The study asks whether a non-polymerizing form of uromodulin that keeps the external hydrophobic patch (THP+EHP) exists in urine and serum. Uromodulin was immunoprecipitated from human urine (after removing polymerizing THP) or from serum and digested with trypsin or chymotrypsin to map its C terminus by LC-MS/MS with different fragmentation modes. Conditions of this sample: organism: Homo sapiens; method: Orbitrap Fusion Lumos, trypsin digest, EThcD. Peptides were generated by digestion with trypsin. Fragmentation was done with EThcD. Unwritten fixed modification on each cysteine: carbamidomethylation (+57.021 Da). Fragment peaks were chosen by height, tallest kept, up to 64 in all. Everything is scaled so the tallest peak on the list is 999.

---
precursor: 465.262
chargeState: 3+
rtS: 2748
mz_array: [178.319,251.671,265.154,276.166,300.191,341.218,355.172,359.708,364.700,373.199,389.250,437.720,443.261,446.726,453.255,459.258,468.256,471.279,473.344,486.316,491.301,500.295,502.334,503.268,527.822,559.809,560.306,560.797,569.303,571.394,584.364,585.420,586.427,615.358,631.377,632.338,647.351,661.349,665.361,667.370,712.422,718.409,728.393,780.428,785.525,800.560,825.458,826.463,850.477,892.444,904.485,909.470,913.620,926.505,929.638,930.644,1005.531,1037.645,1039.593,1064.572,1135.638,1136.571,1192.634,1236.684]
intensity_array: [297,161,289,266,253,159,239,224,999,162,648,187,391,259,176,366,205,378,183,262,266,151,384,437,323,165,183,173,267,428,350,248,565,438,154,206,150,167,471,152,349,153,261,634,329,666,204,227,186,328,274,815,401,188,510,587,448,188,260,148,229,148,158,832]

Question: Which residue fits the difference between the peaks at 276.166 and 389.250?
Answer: The interval measures 113.084 and matches leucine or isoleucine (L/I), residue mass 113.084.

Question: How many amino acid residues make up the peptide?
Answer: Peptide length = 12 residues.

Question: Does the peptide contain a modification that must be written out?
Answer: Negative.

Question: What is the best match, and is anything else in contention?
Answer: KLMTTTSELITR [99%]

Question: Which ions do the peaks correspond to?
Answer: y4++ 251.671 | y2+ 276.166 | y6++ 359.708 | b7-H2O++ 373.199 | y3+ 389.250 | b8-H2O++ 437.720 | b8++ 446.726 | p-H2O+++ 459.258 | z4+ 486.316 | c4+ 491.301 | y4+ 502.334 | b9++ 503.268 | b10++ 559.809 | b10++ M+1 560.306 | z5+ 615.358 | y5+ 631.377 | y6+ 718.409 | c7+ 780.428 | b8+ 892.444 | z8+ 904.485 | c8+ 909.470 | b9+ 1005.531 | c10+ 1135.638 | z10+ 1136.571 | c11+ 1236.684

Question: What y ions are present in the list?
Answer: y2, y3, y4, y5 and y6.

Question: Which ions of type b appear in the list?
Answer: b8, b9 and b10.

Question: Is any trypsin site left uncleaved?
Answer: 1, on the C-terminal side of K1.